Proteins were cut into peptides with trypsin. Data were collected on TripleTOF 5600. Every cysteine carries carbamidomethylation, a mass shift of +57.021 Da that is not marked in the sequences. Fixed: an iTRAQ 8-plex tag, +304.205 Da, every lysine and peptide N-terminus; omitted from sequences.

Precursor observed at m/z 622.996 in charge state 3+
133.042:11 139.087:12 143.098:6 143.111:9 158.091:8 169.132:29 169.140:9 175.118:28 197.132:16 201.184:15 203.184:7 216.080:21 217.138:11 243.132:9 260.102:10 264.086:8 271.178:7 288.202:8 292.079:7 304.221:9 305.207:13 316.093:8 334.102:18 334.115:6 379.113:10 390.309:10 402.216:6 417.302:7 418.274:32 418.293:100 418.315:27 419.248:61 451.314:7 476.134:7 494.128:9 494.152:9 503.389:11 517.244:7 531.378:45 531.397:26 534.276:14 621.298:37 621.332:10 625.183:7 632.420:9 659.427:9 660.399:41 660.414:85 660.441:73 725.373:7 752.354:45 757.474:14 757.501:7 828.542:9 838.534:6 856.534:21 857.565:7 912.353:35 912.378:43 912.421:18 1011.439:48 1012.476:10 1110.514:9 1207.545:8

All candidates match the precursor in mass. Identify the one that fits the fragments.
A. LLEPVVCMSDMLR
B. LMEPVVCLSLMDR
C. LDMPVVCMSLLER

A, LLEPVVCMSDMLR.

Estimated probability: 99%
Ion assignments:
| m/z | ion |
|---|---|
| 133.042 | imm C(cam) |
| 158.091 | y1-17 |
| 175.118 | y1 |
| 243.132 | LE internal |
| 271.178 | y2-17 |
| 288.202 | y2 |
| 292.079 | CM internal |
| 390.309 | a1 |
| 402.216 | y3-17 |
| 418.293 | b1 |
| 419.248 | y3 |
| 503.389 | a2 |
| 517.244 | y4-17 |
| 531.378 | b2 |
| 534.276 | y4 |
| 621.298 | y5 |
| 632.420 | a3 |
| 660.414 | b3 |
| 752.354 | y6 |
| 757.474 | b4 |
| 828.542 | a5 |
| 838.534 | b5-18 |
| 856.534 | b5 |
| 912.378 | y7 |
| 1011.439 | y8 |
| 1110.514 | y9 |
| 1207.545 | y10 |